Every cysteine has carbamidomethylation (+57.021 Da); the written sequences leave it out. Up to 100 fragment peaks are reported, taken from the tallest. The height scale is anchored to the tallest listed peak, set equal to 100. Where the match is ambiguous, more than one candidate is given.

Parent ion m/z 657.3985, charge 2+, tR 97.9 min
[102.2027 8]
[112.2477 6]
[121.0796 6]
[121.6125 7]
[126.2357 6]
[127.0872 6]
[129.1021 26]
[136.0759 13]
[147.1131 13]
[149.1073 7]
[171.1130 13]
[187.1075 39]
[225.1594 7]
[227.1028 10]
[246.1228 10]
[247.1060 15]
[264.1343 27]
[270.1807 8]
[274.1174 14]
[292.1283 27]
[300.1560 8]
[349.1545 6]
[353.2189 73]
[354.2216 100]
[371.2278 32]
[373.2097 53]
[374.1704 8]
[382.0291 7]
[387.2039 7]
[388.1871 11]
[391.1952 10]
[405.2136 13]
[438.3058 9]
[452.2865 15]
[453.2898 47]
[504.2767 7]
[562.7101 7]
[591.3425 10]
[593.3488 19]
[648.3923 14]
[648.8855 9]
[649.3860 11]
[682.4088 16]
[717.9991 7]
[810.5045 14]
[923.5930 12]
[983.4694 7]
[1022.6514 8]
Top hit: QYVIKPVIPEK [confident]
PTMs: none
Formula: C63H104N14O16
Calculated monoisotopic mass: 1312.7755 Da
Mass error: +5.3 ppm
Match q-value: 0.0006
Observed mass: 1312.782 Da
Peak annotations:
147.1131	y1
373.2097	y3
682.4088	y6
810.5045	y7
923.5930	y8
1022.6514	y9
292.1283	b2
391.1952	b3
504.2767	b4
129.1021	y1-H2O
453.2898	y8-H2O++
274.1174	b2-H2O
374.1704	b3-NH3
264.1343	a2
648.3923	parent-H2O++
648.8855	parent-NH3++
438.3058	internal VIKP
136.0759	immonium Y
649.3860	parent-NH3++ 13C

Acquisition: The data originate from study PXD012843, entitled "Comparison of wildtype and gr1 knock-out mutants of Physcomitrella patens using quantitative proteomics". The sample was obtained from Physcomitrium patens. Sample conditions: material: protonema; treatment: low light; mixed genotypes: wild type background (plastid roGFP2 sensor line) and gr1 knockout. The peptides come from proteins digested with trypsin. Acquisition details: instrument Q Exactive, fragmentation HCD.